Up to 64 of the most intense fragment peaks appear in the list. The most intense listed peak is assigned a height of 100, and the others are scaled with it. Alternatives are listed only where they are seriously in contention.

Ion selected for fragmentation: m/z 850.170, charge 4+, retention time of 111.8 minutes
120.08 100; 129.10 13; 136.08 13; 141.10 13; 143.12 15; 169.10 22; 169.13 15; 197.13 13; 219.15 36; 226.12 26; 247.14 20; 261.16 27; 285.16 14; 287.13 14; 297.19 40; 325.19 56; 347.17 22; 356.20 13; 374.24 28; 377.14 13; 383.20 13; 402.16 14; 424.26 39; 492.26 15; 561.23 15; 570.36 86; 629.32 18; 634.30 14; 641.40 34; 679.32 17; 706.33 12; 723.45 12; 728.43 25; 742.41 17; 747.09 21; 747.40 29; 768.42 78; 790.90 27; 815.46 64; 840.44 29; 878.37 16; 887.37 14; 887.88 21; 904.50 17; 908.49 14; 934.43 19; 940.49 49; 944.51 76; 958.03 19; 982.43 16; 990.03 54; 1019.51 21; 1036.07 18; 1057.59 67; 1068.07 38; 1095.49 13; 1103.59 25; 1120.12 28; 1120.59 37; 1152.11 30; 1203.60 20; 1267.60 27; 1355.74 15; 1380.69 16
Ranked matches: {"QAFFGQTDSEGGFDTNAVAVANILESSAPVIGGK": 0.90}
Molecular formula: C149H229N39O52; Bond coverage: 12 of 33; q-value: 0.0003; Precursor neutral mass: 3396.651 Da; Order not fixed by the main ion series: Q1-F3, F4-Q6, T7-S9, E10-V20, A21-I23, P29-V30, G32-K34
Peak annotations:
120.08 100 F immonium; 129.10 13 y1-H2O; 136.08 13 ?; 141.10 13 ?; 143.12 15 ?; 169.10 22 ?; 169.13 15 ?; 197.13 13 ?; 219.15 36 ?; 226.12 26 ?; 247.14 20 ?; 261.16 27 y3; 285.16 14 int NAV; 287.13 14 int GQT; 297.19 40 ?; 325.19 56 ?; 347.17 22 b3; 356.20 13 ?; 374.24 28 y4; 377.14 13 int GGFD; 383.20 13 ?; 402.16 14 int GQTD; 424.26 39 int PVIGG; 492.26 15 ?; 561.23 15 ?; 570.36 86 y6; 629.32 18 ?; 634.30 14 ?; 641.40 34 y7; 679.32 17 b6; 706.33 12 ?; 723.45 12 ?; 728.43 25 y8; 742.41 17 ?; 747.09 21 ?; 747.40 29 ?; 768.42 78 ?; 790.90 27 ?; 815.46 64 y9; 840.44 29 ?; 878.37 16 b8-NH3; 887.37 14 ?; 887.88 21 ?; 904.50 17 ?; 908.49 14 ?; 934.43 19 ?; 940.49 49 ?; 944.51 76 y10; 958.03 19 ?; 982.43 16 b9; 990.03 54 ?; 1019.51 21 ?; 1036.07 18 ?; 1057.59 67 y11; 1068.07 38 ?; 1095.49 13 ?; 1103.59 25 ?; 1120.12 28 ?; 1120.59 37 ?; 1152.11 30 ?; 1203.60 20 ?; 1267.60 27 ?; 1355.74 15 y14; 1380.69 16 ?

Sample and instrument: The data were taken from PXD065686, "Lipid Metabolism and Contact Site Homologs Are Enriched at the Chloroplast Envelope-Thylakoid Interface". The biological material was derived from Lathyrus oleraceus. Sample conditions: material: chloroplast membrane fraction; extract: sucrose gradient membrane fraction, in-gel tryptic digest. Protease for the digest: trypsin. Instrument | Orbitrap Eclipse.